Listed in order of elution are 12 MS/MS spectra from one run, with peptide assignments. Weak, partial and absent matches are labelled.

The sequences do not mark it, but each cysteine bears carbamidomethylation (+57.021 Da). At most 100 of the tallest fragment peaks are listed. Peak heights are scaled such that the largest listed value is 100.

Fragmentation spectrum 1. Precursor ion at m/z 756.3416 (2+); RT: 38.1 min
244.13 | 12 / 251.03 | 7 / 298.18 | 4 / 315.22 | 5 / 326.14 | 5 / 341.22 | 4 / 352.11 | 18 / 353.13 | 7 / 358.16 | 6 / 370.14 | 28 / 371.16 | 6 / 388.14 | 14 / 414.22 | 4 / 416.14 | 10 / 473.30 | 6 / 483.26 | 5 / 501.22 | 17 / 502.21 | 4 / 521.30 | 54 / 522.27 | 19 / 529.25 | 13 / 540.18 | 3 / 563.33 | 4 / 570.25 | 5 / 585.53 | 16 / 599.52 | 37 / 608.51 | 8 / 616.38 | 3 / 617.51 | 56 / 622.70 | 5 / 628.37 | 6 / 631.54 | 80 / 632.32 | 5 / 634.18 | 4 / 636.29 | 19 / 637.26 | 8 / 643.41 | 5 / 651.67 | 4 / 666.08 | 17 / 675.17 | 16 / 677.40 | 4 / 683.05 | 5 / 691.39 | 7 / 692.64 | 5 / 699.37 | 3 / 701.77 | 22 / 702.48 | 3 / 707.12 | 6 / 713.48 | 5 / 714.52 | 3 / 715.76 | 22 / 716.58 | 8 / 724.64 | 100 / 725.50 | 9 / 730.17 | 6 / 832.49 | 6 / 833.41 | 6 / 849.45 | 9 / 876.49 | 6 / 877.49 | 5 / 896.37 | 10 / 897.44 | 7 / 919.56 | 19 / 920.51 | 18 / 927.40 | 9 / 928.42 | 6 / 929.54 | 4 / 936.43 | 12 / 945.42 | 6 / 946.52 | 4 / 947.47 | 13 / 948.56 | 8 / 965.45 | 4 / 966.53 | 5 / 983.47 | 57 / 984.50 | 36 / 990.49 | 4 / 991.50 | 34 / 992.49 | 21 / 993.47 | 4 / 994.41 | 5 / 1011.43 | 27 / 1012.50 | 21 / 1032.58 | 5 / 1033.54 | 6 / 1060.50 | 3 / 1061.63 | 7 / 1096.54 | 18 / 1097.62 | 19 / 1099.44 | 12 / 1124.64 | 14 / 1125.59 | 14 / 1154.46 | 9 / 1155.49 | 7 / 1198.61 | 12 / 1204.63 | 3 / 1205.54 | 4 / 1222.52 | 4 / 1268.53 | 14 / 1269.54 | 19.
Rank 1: YSHIS(+27.99)M(+15.99)LDYNPK (prob. 85%)
Monoisotopic mass: 1510.6762 Da | Precursor error: -5.0 ppm | Measured neutral mass: 1510.669 Da
Peak assignments: 244.13 = y2, 251.03 = b2, 341.22 = y3-NH3, 358.16 = y3, 370.14 = b3-H2O, 388.14 = b3, 473.30 = a4, 483.26 = b4-H2O, 501.22 = b4, 502.21 = b4 isotope, 521.30 = y4, 522.27 = y4 isotope, 616.38 = b5, 631.54 = y10++, 636.29 = y5, 637.26 = y5 isotope, 876.49 = b7, 896.37 = y7, 897.44 = y7 isotope, 991.50 = b8, 992.49 = b8 isotope, 994.41 = y8-NH3, 1011.43 = y8, 1012.50 = y8 isotope, 1124.64 = y9, 1154.46 = b9, 1155.49 = b9 isotope, 1268.53 = b10

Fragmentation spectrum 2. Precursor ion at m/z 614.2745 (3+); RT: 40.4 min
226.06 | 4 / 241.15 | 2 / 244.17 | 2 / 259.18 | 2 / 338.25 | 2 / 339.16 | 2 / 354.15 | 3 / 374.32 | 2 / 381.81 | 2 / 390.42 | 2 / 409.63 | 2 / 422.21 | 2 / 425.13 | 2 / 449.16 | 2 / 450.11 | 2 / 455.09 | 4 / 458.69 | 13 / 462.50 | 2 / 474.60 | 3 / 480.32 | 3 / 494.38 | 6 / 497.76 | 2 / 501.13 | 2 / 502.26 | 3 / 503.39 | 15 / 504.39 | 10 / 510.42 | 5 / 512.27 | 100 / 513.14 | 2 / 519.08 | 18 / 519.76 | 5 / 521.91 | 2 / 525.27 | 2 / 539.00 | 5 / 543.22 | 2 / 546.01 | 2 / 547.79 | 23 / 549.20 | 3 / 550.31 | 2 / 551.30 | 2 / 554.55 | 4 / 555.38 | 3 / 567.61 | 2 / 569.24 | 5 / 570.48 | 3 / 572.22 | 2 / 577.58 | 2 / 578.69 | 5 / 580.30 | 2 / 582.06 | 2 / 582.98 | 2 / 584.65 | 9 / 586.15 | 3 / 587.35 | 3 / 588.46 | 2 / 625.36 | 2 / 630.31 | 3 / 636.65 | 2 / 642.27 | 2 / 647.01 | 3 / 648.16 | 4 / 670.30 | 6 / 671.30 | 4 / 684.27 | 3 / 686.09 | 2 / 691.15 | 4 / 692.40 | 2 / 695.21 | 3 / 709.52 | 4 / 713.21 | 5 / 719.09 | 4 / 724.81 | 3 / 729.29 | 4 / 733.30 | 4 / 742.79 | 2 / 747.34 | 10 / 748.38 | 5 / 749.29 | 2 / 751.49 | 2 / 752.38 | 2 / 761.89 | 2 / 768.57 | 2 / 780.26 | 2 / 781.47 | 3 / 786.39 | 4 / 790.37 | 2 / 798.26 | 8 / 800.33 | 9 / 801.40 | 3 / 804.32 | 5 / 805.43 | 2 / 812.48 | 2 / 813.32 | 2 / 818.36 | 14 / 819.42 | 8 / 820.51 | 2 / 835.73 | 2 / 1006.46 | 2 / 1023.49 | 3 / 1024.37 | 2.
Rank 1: unidentified
Measured neutral mass: 1839.802 Da

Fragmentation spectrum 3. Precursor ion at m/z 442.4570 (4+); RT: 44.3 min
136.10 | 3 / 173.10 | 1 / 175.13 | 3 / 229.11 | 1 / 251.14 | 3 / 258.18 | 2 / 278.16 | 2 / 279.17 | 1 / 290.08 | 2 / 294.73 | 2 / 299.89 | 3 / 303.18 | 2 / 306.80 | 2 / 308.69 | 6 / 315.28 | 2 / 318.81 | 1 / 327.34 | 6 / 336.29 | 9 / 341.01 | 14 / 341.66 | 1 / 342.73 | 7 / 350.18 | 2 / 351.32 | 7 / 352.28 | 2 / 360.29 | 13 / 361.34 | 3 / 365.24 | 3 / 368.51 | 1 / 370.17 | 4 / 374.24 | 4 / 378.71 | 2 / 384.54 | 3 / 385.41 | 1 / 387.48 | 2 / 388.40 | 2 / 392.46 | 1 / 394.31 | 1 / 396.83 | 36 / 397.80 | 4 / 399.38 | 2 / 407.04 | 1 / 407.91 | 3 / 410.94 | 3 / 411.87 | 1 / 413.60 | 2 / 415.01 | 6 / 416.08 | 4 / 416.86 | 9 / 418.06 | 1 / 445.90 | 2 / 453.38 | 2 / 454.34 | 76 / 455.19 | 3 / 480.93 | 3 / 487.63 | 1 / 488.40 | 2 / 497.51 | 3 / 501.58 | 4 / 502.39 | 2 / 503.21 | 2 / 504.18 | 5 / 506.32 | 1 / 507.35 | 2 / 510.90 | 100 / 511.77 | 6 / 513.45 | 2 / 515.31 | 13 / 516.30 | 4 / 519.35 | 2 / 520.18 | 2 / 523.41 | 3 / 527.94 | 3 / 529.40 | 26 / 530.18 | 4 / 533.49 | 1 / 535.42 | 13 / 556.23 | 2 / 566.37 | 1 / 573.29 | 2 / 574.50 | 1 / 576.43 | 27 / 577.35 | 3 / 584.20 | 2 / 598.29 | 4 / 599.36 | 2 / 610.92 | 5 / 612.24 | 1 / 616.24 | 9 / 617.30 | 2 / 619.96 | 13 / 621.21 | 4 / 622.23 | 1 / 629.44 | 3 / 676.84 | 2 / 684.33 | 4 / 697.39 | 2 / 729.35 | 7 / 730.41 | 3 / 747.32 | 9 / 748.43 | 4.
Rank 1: (+27.99)-YSHISMLDYNPKDR (prob. 60%); YS(+27.99)HISMLDYNPKDR (prob. 25%)
Positional isomers that this scan does not fully resolve.
Measured neutral mass: 1765.799 Da
Peak assignments (first sequence): 136.10 = imm. Y, 175.13 = y1, 251.14 = a2, 341.01 = y8+++, 396.83 = y6++, 454.34 = y7++, 510.90 = y8++, 515.31 = y4, 516.30 = y4 isotope, 529.40 = b4, 576.43 = y9++, 616.24 = b5, 617.30 = b5 isotope, 619.96 = y10++, 629.44 = y5, 747.32 = b6, 748.43 = b6 isotope

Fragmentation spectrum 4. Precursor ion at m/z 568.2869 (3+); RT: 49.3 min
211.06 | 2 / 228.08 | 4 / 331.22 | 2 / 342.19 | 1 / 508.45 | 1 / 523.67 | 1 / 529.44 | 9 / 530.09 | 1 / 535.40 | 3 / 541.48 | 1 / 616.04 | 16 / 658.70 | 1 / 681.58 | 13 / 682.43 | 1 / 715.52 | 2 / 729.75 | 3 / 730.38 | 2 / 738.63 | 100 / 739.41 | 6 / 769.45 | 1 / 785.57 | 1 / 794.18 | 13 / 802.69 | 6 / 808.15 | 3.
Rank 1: VQNMSQS(+27.99)IEVLDRR (prob. 70%); VQNMS(+27.99)QSIEVLDRR (prob. 15%)
Positional isomers that this scan does not fully resolve.
Measured neutral mass: 1701.839 Da
Peak assignments (first sequence): 228.08 = b2, 529.44 = y13-H2O+++, 535.40 = y13+++, 616.04 = y10++, 681.58 = y11++, 738.63 = y12++, 802.69 = y13++

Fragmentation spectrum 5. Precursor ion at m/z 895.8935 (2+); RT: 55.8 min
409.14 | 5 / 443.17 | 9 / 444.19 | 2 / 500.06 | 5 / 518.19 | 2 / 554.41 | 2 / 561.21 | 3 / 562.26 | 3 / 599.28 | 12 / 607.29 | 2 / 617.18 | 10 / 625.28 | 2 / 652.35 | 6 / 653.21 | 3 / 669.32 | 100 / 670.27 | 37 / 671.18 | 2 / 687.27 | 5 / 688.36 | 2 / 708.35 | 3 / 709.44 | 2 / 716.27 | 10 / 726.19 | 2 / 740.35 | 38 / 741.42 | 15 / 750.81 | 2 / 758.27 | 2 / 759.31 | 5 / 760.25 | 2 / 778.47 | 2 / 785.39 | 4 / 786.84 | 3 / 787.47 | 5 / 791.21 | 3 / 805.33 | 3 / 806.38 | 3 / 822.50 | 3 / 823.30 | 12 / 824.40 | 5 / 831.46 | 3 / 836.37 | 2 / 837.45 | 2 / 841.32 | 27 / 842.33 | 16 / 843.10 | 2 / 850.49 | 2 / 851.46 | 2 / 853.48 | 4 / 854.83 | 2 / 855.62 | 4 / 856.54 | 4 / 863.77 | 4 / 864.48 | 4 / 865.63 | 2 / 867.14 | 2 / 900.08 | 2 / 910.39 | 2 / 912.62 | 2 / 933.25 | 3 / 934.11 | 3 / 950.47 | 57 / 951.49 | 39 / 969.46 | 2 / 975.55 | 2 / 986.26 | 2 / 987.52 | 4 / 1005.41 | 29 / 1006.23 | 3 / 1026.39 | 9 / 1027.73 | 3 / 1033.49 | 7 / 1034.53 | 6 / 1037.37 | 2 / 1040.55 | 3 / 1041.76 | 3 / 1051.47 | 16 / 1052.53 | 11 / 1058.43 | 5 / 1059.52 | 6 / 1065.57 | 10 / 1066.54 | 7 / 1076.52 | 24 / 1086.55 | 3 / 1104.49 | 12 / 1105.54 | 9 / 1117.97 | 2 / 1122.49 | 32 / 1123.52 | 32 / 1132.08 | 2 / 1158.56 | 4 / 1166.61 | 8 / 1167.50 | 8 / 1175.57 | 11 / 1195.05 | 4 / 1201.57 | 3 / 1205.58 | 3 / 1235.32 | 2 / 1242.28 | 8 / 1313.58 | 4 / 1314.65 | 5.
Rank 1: FGSWM(+15.99)TDPLAPEGD(-18.01)NR (prob. 75%); FGSWM(+15.99)TDPLAPE(-18.01)GDNR (prob. 10%)
Positional isomers that this scan does not fully resolve.
Measured neutral mass: 1789.772 Da
Peak assignments (first sequence): 443.17 = y4, 444.19 = y4 isotope, 607.29 = b5-H2O, 625.28 = b5, 669.32 = y6, 670.27 = y6 isotope, 708.35 = b6-H2O, 740.35 = y7, 741.42 = y7 isotope, 823.30 = b7-H2O, 824.40 = b7-H2O isotope, 836.37 = y8-NH3, 841.32 = b7, 842.33 = b7 isotope, 853.48 = y8, 950.47 = y9, 951.49 = y9 isotope, 1033.49 = b9-H2O, 1051.47 = b9, 1052.53 = b9 isotope, 1065.57 = y10, 1066.54 = y10 isotope, 1104.49 = b10-H2O, 1105.54 = b10-H2O isotope, 1122.49 = b10, 1166.61 = y11, 1167.50 = y11 isotope, 1201.57 = b11-H2O, 1313.58 = y12

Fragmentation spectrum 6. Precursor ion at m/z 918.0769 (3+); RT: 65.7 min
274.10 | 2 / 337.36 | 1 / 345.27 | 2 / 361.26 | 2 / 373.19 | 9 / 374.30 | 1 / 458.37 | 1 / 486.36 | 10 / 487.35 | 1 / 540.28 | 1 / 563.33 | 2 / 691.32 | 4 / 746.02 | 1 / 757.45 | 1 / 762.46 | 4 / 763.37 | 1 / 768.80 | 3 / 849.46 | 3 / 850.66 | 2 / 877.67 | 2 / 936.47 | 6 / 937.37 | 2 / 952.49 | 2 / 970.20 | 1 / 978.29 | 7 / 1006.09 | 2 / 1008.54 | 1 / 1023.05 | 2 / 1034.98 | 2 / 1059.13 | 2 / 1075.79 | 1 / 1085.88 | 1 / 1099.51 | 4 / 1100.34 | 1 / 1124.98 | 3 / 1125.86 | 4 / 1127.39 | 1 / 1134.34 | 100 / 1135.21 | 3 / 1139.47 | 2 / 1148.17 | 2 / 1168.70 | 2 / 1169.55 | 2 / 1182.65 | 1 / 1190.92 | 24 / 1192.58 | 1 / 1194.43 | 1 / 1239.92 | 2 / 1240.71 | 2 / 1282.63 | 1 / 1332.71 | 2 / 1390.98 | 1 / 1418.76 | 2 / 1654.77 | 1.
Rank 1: (+27.99)-STGVLPTNPEESWQVYSSAQDSEGR (prob. 60%); S(+27.99)TGVLPTNPEESWQVYSSAQDSEGR (prob. 15%); ST(+27.99)GVLPTNPEESWQVYSSAQDSEGR (prob. 10%)
Positional isomers that this scan does not fully resolve.
Measured neutral mass: 2751.209 Da
Peak assignments (first sequence): 361.26 = y3, 373.19 = b4, 374.30 = b4 isotope, 486.36 = b5, 487.35 = b5 isotope, 691.32 = y6, 762.46 = y7, 763.37 = y7 isotope, 768.80 = b14-H2O++, 849.46 = y8, 936.47 = y9, 937.37 = y9 isotope, 978.29 = y17++, 1034.98 = y18++, 1099.51 = y10, 1100.34 = y10 isotope, 1124.98 = y20-H2O++, 1134.34 = y20++, 1190.92 = y21++, 1240.71 = b12

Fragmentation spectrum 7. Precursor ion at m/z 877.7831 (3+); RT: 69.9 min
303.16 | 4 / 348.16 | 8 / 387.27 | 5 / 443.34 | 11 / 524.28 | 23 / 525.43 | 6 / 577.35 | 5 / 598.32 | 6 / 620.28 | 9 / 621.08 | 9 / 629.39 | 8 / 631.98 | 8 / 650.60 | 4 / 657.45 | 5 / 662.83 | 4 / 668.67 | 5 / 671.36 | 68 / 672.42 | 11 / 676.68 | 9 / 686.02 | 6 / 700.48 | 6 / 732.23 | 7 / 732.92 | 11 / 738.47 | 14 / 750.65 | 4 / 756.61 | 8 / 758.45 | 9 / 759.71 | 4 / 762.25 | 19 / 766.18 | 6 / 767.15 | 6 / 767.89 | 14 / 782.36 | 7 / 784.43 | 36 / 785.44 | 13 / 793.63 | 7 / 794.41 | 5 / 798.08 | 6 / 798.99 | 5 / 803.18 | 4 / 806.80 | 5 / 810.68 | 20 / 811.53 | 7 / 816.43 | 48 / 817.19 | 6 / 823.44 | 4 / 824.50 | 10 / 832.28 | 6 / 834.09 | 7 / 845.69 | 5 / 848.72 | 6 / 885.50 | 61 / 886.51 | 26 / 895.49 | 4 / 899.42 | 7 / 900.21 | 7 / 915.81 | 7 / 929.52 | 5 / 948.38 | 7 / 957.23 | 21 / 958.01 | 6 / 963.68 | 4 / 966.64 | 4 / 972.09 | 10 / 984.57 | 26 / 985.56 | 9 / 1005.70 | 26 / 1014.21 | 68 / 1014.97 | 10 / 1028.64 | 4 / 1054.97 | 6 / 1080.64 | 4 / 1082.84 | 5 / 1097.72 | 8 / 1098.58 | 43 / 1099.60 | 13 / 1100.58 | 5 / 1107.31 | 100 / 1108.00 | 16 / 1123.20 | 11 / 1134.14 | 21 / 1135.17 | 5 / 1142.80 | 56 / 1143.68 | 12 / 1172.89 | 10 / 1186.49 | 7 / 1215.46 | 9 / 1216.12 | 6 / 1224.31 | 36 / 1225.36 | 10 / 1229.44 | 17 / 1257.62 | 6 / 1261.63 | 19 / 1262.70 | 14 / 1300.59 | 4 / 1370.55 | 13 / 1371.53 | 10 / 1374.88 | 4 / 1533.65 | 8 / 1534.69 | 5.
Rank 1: ALYAWNN(+0.98)GHQTLYNVTLFHVIR (prob. 95%)
Monoisotopic mass: 2630.3394 Da | Precursor error: -4.5 ppm | Measured neutral mass: 2630.327 Da
Peak assignments: 348.16 = b3, 387.27 = y3, 443.34 = y7++, 524.28 = y4, 525.43 = y4 isotope, 620.28 = b11-H2O++, 629.39 = b11++, 671.36 = y5, 672.42 = y5 isotope, 676.68 = y17+++ or b12-H2O++, 686.02 = b12++, 738.47 = y12++ or y18+++, 758.45 = b13-H2O++, 762.25 = y19+++, 784.43 = y6, 785.44 = y6 isotope, 816.43 = y20+++, 824.50 = b14++, 885.50 = y7, 886.51 = y7 isotope, 899.42 = y15++, 957.23 = y16++, 966.64 = y8-H2O, 972.09 = b17-H2O++, 984.57 = y8, 985.56 = y8 isotope, 1014.21 = y17++, 1080.64 = y9-H2O, 1098.58 = y9, 1099.60 = y9 isotope, 1107.31 = y18++, 1123.20 = b19++, 1142.80 = y19++, 1172.89 = b20++, 1224.31 = y20++, 1257.62 = b11, 1261.63 = y10, 1262.70 = y10 isotope, 1370.55 = b12, 1371.53 = b12 isotope, 1374.88 = y11, 1533.65 = b13, 1534.69 = b13 isotope

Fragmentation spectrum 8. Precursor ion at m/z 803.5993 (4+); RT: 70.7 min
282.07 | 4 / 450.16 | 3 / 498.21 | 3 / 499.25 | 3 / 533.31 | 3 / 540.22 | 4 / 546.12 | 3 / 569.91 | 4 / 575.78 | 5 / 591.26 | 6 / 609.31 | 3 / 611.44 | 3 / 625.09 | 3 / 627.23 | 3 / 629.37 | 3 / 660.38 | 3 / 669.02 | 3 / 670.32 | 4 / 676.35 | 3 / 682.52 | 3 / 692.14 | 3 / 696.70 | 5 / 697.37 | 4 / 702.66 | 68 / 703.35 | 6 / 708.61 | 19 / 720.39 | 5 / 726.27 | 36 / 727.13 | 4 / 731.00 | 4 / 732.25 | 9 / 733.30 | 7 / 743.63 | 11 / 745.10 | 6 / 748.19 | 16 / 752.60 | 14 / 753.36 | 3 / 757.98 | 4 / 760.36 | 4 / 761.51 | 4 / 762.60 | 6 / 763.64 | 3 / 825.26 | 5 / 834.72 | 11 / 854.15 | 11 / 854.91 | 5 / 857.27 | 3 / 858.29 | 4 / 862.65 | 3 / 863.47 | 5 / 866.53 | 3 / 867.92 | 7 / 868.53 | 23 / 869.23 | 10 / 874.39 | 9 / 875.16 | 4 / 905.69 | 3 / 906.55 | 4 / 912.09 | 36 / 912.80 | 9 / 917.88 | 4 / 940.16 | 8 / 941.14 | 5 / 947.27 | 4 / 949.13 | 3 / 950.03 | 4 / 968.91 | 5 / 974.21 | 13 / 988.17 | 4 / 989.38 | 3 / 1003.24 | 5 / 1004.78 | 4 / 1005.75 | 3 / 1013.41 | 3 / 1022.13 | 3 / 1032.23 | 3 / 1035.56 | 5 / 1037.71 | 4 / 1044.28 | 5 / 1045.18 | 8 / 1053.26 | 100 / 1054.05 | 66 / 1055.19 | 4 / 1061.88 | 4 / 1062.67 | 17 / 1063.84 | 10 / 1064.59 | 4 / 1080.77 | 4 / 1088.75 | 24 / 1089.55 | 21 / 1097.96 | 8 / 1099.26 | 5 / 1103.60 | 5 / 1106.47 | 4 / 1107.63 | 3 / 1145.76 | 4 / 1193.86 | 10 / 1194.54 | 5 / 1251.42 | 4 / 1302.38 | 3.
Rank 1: unknown
Measured neutral mass: 3210.368 Da

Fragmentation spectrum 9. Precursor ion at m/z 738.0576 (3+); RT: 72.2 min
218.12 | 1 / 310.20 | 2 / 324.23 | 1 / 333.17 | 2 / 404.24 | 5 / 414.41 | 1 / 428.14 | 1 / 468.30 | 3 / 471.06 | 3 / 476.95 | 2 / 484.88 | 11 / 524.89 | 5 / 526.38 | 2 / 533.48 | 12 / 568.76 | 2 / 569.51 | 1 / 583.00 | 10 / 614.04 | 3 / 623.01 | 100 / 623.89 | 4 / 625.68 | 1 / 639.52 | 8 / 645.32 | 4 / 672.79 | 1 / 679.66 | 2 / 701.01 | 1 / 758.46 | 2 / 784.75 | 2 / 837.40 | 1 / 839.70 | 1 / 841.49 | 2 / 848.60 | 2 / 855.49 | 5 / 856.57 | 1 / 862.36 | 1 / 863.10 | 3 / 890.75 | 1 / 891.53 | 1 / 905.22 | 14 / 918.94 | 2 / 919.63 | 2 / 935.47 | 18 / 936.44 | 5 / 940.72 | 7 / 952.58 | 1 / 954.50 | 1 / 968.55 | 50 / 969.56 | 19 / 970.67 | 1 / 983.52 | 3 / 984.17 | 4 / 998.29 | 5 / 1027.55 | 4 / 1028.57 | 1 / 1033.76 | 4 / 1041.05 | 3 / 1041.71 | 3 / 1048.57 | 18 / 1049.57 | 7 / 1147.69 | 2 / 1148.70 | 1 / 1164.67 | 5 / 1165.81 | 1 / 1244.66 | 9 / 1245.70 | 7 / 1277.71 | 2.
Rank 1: MDELRPLIPVLE(-18.01)EYKADAK (prob. 40%); MDELRPLIPVLEE(-18.01)YKADAK (prob. 40%)
Positional isomers that this scan does not fully resolve.
Measured neutral mass: 2211.151 Da
Peak assignments (first sequence): 404.24 = y4, 468.30 = y8++, 484.88 = b8++, 533.48 = b9++, 583.00 = b10++, 614.04 = y11-H2O++, 623.01 = y11++, 639.52 = b11++, 645.32 = b5, 855.49 = b7, 856.57 = b7 isotope, 905.22 = b15++, 935.47 = y8, 936.44 = y8 isotope, 940.72 = b16++, 968.55 = b8, 969.56 = b8 isotope, 983.52 = y17++, 998.29 = b17++, 1033.76 = b18++, 1041.05 = y18++, 1048.57 = y9, 1049.57 = y9 isotope, 1164.67 = b10, 1165.81 = b10 isotope, 1244.66 = y11, 1245.70 = y11 isotope, 1277.71 = b11

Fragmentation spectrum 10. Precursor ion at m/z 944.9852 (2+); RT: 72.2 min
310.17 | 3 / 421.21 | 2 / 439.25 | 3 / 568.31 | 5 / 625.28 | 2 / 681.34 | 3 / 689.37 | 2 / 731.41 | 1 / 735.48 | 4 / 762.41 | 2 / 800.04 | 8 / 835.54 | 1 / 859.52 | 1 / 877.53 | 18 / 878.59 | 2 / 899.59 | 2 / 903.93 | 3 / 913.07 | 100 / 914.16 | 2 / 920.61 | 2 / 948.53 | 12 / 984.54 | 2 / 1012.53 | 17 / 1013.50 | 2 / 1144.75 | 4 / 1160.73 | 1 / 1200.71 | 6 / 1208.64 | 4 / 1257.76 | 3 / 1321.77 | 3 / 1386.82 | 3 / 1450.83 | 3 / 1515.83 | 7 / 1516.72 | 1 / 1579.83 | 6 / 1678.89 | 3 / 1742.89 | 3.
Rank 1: (+27.99)-M(+15.99)DELRPLIPVLEEYK (prob. 85%)
Monoisotopic mass: 1887.9652 Da | Precursor error: -4.9 ppm | Measured neutral mass: 1887.956 Da
Peak assignments: 310.17 = y2, 421.21 = y3-H2O, 439.25 = y3, 568.31 = y4, 681.34 = y5, 689.37 = b5, 735.48 = y12++, 762.41 = y6-H2O, 800.04 = y13++, 859.52 = y7-H2O, 877.53 = y7, 878.59 = y7 isotope, 984.54 = a8, 1012.53 = b8, 1013.50 = b8 isotope, 1200.71 = y10, 1208.64 = b10, 1321.77 = b11, 1450.83 = b12, 1579.83 = b13, 1742.89 = b14

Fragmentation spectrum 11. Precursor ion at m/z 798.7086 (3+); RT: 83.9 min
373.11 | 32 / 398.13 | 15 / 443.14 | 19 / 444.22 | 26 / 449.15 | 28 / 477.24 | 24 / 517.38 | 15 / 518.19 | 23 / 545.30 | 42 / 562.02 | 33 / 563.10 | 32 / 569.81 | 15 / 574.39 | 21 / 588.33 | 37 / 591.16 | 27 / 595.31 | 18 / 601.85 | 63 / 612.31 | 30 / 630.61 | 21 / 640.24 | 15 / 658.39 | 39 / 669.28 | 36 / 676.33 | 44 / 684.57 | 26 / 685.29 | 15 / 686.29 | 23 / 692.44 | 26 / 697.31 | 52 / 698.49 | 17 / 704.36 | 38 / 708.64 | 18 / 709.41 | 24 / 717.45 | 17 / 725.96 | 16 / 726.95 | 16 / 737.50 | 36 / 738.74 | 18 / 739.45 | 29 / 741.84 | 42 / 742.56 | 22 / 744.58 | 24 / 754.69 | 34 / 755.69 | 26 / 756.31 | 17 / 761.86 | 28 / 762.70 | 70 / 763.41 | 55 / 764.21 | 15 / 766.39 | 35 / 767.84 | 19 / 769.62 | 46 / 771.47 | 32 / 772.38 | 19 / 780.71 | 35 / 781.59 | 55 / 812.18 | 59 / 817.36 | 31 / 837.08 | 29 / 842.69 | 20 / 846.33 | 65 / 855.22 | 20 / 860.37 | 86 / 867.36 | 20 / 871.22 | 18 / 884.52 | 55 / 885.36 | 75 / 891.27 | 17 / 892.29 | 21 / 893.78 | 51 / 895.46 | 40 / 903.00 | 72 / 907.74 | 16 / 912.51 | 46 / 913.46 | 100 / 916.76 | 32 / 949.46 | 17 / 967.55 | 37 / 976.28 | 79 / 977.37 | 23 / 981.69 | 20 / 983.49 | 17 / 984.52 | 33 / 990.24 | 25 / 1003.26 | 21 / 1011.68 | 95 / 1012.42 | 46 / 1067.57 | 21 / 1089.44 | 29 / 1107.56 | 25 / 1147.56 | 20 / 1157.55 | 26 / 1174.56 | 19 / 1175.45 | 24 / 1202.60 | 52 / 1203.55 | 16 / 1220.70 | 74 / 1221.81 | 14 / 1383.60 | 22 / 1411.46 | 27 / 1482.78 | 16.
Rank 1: SAGEAFIICGTLYVT(+27.99)NGYSGGTK (prob. 60%); SAGEAFIICGTLYVTNGYSGGT(+27.99)K (prob. 15%); SAGEAFIICGTLYVTNGYS(+27.99)GGTK (prob. 10%)
Positional isomers that this scan does not fully resolve.
Measured neutral mass: 2393.104 Da
Peak assignments (first sequence): 449.15 = y5, 545.30 = b11-H2O++ or b6-H2O, 595.31 = y6-NH3, 612.31 = y6, 669.28 = y7, 676.33 = b7, 692.44 = b13++, 741.84 = b14++, 860.37 = y16++, 892.29 = b17++, 912.51 = y9, 916.76 = y17++, 949.46 = b9, 990.24 = y18++, 1011.68 = y10, 1107.56 = b11, 1174.56 = y11, 1220.70 = b12, 1221.81 = b12 isotope, 1383.60 = b13, 1482.78 = b14

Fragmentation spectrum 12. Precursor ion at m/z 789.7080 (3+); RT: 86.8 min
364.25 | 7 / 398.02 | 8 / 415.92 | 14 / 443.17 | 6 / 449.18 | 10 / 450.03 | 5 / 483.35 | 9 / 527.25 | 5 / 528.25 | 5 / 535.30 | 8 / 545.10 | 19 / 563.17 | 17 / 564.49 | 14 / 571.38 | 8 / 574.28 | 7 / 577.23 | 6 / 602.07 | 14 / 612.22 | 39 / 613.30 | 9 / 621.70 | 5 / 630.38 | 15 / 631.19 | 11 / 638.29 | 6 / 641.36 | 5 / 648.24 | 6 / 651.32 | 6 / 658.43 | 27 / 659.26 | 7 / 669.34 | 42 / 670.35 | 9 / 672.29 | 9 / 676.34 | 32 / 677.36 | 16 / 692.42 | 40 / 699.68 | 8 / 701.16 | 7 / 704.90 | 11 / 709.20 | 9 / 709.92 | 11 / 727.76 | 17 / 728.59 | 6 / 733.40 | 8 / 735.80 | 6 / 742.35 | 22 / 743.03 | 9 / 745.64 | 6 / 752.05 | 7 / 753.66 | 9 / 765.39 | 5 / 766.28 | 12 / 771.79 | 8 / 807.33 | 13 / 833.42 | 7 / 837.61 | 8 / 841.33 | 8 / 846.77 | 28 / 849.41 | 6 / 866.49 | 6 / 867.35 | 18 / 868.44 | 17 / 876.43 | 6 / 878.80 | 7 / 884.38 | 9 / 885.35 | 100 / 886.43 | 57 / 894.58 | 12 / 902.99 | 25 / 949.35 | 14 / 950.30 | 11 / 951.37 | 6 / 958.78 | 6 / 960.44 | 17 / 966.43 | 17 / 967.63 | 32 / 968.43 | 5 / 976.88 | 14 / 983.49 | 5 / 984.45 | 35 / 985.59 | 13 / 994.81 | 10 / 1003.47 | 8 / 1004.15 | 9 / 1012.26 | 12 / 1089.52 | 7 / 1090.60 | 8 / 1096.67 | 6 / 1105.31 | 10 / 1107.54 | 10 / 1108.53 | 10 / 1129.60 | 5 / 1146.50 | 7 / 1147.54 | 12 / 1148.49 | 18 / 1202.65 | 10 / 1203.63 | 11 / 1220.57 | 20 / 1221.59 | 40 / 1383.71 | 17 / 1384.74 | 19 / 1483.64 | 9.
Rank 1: SAGEAFIICGTLYVTN(+0.98)GYSGGTK (prob. 75%)
Measured neutral mass: 2366.102 Da
Peak assignments: 443.17 = y9++, 449.18 = y5, 563.17 = b6, 574.28 = y11++, 612.22 = y6, 613.30 = y6 isotope, 651.32 = y7-H2O, 669.34 = y7, 670.35 = y7 isotope, 676.34 = b7, 677.36 = b7 isotope, 692.42 = b13++, 709.92 = y14++, 742.35 = b14++, 766.28 = y8-H2O, 867.35 = y9-H2O, 885.35 = y9, 886.43 = y9 isotope, 902.99 = y17++, 949.35 = b9, 960.44 = b18++, 966.43 = y10-H2O, 967.63 = y18-H2O++, 984.45 = y10, 985.59 = y10 isotope, 1012.26 = y19++, 1089.52 = b11-H2O, 1105.31 = y21++, 1107.54 = b11, 1147.54 = y11, 1220.57 = b12, 1383.71 = b13

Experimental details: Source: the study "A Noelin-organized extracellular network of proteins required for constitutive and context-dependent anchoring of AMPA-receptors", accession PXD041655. The study's record names Mus musculus and Rattus norvegicus. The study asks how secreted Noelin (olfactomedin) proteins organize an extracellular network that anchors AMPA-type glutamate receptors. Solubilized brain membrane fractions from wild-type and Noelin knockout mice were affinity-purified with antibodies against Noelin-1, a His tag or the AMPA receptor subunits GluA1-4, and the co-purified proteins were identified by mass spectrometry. Experimental condition: method: Orbitrap Elite, nanoLC-MS/MS, CID top-10, positive; genotype: wild type; treatment: affinity purification with anti-His-tag antibody. The proteins were cleaved with trypsin. Precursors were fragmented using CID. Low-resolution MS/MS; allow 0.5 m/z on fragment masses.